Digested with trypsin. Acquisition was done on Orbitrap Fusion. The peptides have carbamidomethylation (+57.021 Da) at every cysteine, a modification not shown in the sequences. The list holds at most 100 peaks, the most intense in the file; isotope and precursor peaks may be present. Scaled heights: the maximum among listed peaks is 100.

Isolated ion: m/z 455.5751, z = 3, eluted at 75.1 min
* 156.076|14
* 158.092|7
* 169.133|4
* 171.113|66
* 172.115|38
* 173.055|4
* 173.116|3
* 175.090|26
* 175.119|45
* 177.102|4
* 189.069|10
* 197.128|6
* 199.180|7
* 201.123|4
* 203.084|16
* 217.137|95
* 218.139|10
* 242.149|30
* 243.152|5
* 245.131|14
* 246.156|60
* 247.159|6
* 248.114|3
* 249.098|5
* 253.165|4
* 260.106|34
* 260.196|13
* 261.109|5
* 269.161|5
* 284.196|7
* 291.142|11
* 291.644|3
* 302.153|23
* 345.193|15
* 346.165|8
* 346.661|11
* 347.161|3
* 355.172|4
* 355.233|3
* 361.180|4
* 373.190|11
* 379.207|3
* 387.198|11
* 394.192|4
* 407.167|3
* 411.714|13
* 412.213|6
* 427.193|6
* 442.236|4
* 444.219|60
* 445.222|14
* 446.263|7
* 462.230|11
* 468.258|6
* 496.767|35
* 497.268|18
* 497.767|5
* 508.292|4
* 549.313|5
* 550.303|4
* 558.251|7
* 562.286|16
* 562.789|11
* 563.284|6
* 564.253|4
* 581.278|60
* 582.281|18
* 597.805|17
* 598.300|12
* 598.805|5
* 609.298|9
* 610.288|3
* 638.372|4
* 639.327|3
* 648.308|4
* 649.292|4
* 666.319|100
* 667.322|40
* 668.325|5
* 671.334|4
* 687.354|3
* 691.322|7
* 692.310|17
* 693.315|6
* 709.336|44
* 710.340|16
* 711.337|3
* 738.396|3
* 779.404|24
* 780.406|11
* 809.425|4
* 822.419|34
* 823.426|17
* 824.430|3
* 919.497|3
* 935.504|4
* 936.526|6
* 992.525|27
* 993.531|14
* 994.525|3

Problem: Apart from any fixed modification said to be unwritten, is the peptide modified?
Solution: The answer is no.

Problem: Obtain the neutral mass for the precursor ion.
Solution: Taking the proton mass 1.00728 off the m/z and then multiplying by 3 gives 1363.703 Da.

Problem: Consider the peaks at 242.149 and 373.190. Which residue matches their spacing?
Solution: The observed gap, 131.041, agrees with the residue mass of methionine (M), 131.040.

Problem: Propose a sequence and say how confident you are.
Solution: GIAMGLIQHGPDR
Reliability: 0.99
Other candidates: none in contention

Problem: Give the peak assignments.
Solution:
  171.113 b2+
  444.219 y4+
  581.278 y5+
  175.119 y1+
  709.336 y6+
  496.767 y9++
  260.106 int(AMG)
  822.419 y7+
  242.149 b3+
  992.525 y9+
  175.090 int(AM-CO)
  302.153 int(MGL)
  497.268 y9++ iso1
  582.281 y5+ iso1
  597.805 y11++
  823.426 y7+ iso1
  692.310 y6-NH3+
  203.084 int(AM)
  710.340 y6+ iso1
  562.286 y10++
  345.193 a4+
  445.222 y4+ iso1
  993.531 y9+ iso1
  411.714 y7++
  346.661 y6-NH3++
  373.190 b4+
  387.198 y3+
  291.142 y5++
  562.789 y10++ iso1
  189.069 int(MG)
  346.165 y6-H2O++
  284.196 int(GLI)
  158.092 y1-NH3+
  691.322 y6-H2O+
  468.258 y8++
  693.315 y6-NH3+ iso1
  412.213 y7++ iso1
  427.193 y4-NH3+
  243.152 b3+ iso1
  497.767 y9++ iso2
  261.109 int(AMG) iso1
  355.172 y6++
  564.253 y5-NH3+
  935.504 y8+
  638.372 b7-H2O+
  291.644 y5++ iso1
  407.167 int(HGPD)
  347.161 y6-NH3++ iso1
  379.207 int(IQH)
  824.430 y7+ iso2
  355.233 int(LIQ)